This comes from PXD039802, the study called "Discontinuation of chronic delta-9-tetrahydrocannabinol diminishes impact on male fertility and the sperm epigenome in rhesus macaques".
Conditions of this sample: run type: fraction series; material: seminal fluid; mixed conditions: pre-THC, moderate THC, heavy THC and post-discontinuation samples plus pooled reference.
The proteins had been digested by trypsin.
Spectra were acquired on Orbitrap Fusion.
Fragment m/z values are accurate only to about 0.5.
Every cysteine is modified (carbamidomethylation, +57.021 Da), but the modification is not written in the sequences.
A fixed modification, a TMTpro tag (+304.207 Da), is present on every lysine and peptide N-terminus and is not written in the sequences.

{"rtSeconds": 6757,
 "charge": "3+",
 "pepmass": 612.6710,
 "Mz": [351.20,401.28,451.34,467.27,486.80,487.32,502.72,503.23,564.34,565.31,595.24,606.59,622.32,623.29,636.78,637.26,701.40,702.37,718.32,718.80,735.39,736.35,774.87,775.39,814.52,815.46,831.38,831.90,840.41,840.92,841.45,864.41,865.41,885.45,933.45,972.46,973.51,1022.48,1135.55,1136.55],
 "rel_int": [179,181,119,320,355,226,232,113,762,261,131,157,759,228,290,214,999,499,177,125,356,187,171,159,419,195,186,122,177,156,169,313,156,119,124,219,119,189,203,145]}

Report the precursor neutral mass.
1834.991 Da. Working: subtract the proton mass 1.00728 from the m/z, then multiply by 3.

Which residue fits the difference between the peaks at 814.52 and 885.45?
The difference is 70.93, which corresponds to alanine (A), residue mass 71.04.

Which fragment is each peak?
y5++ 351.20
y3 401.28
b6-H2O++ 467.27
y8++ 486.80
b7-H2O++ 502.72
y4 564.34
y4 13C 565.31
b3 622.32
b3 13C 623.29
b9++ 636.78
y5 701.40
y5 13C 702.37
b10++ 718.32
b4 735.39
b4 13C 736.35
b11++ 774.87
y6 814.52
y6 13C 815.46
b12++ 831.38
b5 864.41
b5 13C 865.41
y7 885.45
b6-H2O 933.45
y8 972.46
y8 13C 973.51
b7 1022.48
b8 1135.55
b8 13C 1136.55

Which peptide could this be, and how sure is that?
MADLESALHYILR [secure]

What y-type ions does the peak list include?
y3, y4, y5, y6, y7 and y8.